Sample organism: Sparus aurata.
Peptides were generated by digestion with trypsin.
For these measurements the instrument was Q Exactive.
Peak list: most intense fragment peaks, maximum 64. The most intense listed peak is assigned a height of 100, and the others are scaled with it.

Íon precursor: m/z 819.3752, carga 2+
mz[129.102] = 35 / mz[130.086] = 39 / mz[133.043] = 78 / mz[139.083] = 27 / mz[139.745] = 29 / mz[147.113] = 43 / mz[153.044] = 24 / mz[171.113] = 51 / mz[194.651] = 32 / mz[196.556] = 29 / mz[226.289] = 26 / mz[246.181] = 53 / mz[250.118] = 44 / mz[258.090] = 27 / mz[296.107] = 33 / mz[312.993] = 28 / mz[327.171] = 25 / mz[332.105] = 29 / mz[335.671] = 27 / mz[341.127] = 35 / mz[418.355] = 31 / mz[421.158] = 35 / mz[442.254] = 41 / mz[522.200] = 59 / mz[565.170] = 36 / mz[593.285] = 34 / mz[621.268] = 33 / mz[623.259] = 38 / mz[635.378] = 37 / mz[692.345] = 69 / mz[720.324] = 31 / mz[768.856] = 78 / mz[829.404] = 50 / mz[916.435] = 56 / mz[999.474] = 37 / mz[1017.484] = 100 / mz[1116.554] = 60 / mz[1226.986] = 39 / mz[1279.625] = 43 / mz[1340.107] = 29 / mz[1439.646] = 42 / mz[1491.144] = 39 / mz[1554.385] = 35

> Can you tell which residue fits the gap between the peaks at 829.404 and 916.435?
The spacing of 87.031 matches serine (S), whose residue mass is 87.032.

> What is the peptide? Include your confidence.
TPC[Carbamidomethyl]YVTSHSETEVK
Probability: 0.99
Other contenders: n/a

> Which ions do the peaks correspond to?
{"129.102": "y1-H2O", "130.086": "y1-NH3", "133.043": "Imm-C(cam)", "147.113": "y1", "171.113": "a2", "246.181": "y2", "258.090": "int(PC[Carbamidomethyl])", "341.127": "b3-H2O", "522.200": "b4", "621.268": "b5", "623.259": "b11-H2O(2+)", "692.345": "y6", "720.324": "y12(2+)", "768.856": "y13(2+)", "829.404": "y7", "916.435": "y8", "999.474": "y9-H2O", "1017.484": "y9", "1116.554": "y10", "1279.625": "y11", "1439.646": "y12"}

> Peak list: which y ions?
y1, y2, y6, y7, y8, y9, y10, y11, y12 and y13.